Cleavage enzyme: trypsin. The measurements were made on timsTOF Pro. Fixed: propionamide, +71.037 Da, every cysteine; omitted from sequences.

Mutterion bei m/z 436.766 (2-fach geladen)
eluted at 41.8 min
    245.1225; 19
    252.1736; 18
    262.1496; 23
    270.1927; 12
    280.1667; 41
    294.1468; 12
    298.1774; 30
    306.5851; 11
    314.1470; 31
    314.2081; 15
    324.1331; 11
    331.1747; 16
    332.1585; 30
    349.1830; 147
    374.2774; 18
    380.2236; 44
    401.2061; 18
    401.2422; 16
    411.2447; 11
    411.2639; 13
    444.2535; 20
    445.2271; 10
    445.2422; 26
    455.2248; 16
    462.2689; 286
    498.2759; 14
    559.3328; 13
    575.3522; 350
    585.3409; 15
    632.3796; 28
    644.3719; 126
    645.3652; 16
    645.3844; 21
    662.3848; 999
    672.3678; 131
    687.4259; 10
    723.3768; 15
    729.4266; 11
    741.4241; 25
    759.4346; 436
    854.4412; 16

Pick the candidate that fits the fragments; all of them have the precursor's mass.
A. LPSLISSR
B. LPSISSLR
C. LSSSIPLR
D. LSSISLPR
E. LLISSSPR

LPSLISSR (A). The matched b and y ions number 9 for A, 7 for B, 2 for C, 3 for D and 2 for E.

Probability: 99%
What each peak is: 662.3848 = y6, 759.4346 = y7, 575.3522 = y5, 462.2689 = y4, 349.1830 = y3, 644.3719 = y6-H2O, 380.2236 = y7(2+), 280.1667 = b3-H2O, 298.1774 = b3, 332.1585 = y3-NH3, 445.2422 = y4-NH3, 741.4241 = y7-H2O, 262.1496 = y2, 444.2535 = y4-H2O, 245.1225 = y2-NH3, 331.1747 = y3-H2O, 401.2422 = int SLIS, 645.3652 = y6-NH3, 314.2081 = int SLI, 411.2639 = b4